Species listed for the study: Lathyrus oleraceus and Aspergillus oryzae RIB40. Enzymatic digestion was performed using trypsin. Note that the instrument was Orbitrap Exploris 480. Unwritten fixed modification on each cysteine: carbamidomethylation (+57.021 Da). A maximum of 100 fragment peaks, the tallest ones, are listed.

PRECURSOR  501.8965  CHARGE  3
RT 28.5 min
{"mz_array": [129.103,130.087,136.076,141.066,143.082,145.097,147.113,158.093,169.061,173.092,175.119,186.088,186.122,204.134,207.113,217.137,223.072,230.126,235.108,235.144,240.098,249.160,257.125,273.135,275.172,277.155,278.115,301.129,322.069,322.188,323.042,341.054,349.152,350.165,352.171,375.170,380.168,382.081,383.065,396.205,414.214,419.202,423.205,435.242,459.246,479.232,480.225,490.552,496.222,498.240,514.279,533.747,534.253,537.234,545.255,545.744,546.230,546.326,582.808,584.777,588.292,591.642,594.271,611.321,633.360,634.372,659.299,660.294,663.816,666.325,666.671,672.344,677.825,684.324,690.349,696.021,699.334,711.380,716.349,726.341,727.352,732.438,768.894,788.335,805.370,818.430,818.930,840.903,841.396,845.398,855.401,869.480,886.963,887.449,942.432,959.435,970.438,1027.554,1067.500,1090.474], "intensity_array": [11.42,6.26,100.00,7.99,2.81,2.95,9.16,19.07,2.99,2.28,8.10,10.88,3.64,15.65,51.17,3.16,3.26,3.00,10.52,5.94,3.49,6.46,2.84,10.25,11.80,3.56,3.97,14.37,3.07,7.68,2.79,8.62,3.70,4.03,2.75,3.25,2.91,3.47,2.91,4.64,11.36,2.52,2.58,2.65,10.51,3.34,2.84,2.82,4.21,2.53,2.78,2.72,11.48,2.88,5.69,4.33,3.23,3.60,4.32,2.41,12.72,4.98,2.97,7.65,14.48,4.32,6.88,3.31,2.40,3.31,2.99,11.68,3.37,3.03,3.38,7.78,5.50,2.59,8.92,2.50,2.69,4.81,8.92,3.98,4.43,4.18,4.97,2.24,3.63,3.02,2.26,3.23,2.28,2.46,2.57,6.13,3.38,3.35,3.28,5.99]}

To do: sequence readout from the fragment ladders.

Charge 3+ and m/z 501.8965 put the neutral mass of the precursor at 1502.668 Da.

y ions, from the C-terminus, starting at water plus a proton (19.018):
y1 175.119: +156.101 = R
y2 322.188: +147.069 = F
y3 459.246: +137.058 = H
y4 588.292: +129.046 = E
y5 716.349: +128.057 = Q
y6 845.398: +129.049 = E
y7 959.435: +114.037 = N
y8 1090.474: +131.039 = M
The last y ion falls 413.20 short of MH+, which corresponds to a gap (residues unknown)

b fragments, read from the N-terminus, starting with one proton (1.007):
b2 301.129: +300.122 = a mass that would fit H + Y, or N + W
b3 414.214: +113.085 = L/I
b4 545.255: +131.041 = M
b5 659.299: +114.044 = N
b6 788.335: +129.036 = E

That gives <gap 300.122>LMNEQEHFR; these steps do not settle the rest. Mass does not tell L from I, so L stands for either.

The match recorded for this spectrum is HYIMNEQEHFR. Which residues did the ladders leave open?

- HY: calculated 300.122, observed 300.122
Whole peptide: calculated 1502.672 Da, measured 1502.668.

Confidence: near certain, 99%
What each peak is:
136.076 → imm. Y
158.093 → y1-NH3
175.119 → y1
230.126 → y3²⁺
249.160 → int. YI-CO
273.135 → b4²⁺
277.155 → int. YI
301.129 → b2
322.188 → y2
350.165 → y5-NH3²⁺
396.205 → b3-H2O
414.214 → b3
423.205 → y6²⁺
459.246 → y3
480.225 → y7²⁺
496.222 → precursor-NH3³⁺
537.234 → y8-NH3²⁺
545.255 → b4
545.744 → y8²⁺
588.292 → y4
659.299 → b5
716.349 → y5
788.335 → b6
845.398 → y6
959.435 → y7
1090.474 → y8
Apparently also in the isolation window: AYNAAGGQHVDSIGHGTHVSGTIAGK (5+), giving y1 147.113, y2 204.134, b2 235.108, y3 275.172, b3 349.152, y6 546.326, y7 633.360, y9 869.480, y11 1027.554